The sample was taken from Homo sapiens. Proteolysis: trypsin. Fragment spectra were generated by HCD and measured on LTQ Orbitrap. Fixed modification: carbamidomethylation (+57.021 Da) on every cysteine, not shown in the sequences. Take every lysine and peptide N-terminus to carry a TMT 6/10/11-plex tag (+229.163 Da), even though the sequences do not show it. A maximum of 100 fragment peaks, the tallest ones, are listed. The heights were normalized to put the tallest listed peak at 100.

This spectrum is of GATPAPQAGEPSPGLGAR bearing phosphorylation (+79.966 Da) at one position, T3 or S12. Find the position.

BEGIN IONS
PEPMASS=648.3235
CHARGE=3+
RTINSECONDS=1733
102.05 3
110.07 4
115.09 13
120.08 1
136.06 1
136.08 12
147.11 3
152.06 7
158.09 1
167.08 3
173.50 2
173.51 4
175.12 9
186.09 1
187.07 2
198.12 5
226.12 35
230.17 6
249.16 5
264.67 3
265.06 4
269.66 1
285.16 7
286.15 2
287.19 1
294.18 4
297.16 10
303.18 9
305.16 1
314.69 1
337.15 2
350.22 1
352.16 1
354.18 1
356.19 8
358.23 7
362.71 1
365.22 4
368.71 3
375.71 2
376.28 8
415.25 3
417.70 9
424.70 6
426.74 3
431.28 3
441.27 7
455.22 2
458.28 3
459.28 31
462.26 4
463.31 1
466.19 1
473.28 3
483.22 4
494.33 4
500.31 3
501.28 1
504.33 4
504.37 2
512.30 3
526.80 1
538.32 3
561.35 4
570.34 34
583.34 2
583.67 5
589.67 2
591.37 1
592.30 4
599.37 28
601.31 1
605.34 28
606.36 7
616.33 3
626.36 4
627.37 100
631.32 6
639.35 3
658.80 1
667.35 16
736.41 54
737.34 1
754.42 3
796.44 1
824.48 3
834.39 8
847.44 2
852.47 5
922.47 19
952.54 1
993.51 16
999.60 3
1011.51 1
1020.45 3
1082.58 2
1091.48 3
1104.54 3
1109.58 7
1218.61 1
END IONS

Site = S12; peptide = GATPAPQAGEPS(ph)PGLGAR. Fits S12, not T3: y8^2 at 417.70, b3 at 459.28 and b5 at 627.37.

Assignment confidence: secure
Assigned peaks: 627.37 b5 | 736.41 y8-H3PO4 | 226.12 internal PQ | 570.34 y6 | 459.28 b3 | 599.37 a5 | 922.47 y10-H3PO4 | 993.51 y11-H3PO4 | 297.16 internal APQ | 417.70 y8^2 | 175.12 y1 | 303.18 y3 | 834.39 y8 | 358.23 b2 | 441.27 b3-H2O | 1109.58 b10 | 230.17 intact tag | 852.47 b7 | 198.12 internal PQ-CO | 483.22 internal PQAGE | 265.06 internal PS(ph) | 639.35 y7-H3PO4 | 368.71 y8-H3PO4^2 | 431.28 a3 | 538.32 b4-H2O | 473.28 y5 | 1020.45 y10 | 102.05 imm E | 1091.48 y11 | 824.48 a7 | 187.07 internal GE | 286.15 y3-NH3 | 158.09 y1-NH3 | 658.80 y13^2 | 354.18 internal PQAG | 287.19 b1